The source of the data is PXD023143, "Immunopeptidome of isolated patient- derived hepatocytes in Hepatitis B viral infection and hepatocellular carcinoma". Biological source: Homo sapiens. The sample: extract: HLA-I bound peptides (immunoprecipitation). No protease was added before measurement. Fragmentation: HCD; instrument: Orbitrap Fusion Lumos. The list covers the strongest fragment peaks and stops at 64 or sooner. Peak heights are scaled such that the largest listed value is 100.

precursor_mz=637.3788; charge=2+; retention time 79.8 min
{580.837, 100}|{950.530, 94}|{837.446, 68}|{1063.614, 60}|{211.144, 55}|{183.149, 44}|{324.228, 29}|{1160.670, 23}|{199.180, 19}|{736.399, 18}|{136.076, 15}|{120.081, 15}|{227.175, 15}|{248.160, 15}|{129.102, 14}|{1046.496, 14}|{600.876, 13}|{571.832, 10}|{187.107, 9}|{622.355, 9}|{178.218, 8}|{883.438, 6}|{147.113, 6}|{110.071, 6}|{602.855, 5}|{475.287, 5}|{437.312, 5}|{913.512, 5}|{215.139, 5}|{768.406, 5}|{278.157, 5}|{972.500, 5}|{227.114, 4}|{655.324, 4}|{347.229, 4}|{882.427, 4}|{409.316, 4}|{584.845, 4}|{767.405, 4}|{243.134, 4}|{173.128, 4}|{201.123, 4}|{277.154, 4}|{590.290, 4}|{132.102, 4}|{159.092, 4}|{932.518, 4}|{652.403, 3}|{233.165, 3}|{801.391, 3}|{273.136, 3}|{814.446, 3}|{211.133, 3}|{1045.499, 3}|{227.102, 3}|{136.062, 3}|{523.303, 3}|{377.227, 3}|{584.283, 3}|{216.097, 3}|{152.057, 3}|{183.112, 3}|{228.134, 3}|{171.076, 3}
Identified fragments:
m/z 120.081: immonium F
m/z 129.102: y1-H2O
m/z 147.113: y1
m/z 173.128: VT-CO internal
m/z 183.112: VT-H2O internal
m/z 183.149: a2
m/z 199.180: LL-CO internal
m/z 201.123: VT internal
m/z 211.144: b2
m/z 215.139: LT internal
m/z 216.097: TN internal
m/z 227.175: LL internal
m/z 228.134: QV internal
m/z 248.160: y2
m/z 324.228: b3
m/z 347.229: y3
m/z 409.316: a4
m/z 437.312: b4
m/z 475.287: y4
m/z 523.303: y9-H2O²⁺
m/z 571.832: y10-H2O²⁺
m/z 580.837: y10²⁺
m/z 622.355: y5
m/z 652.403: b6
m/z 736.399: y6
m/z 837.446: y7
m/z 932.518: y8-H2O
m/z 950.530: y8
m/z 1063.614: y9
m/z 1160.670: y10
Likeliest peptide: IPLLTNFQVTK [near certain]
Mods: none
Error: -0.9 ppm
Share of listed intensity explained: 79%
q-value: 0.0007
Protein: Carbamoyl-phosphate synthase [ammonia], mitochondrial (CPS1, P31327)
Taxon: Homo sapiens
Observed mass: 1272.743 Da
Stretches of unproven order: none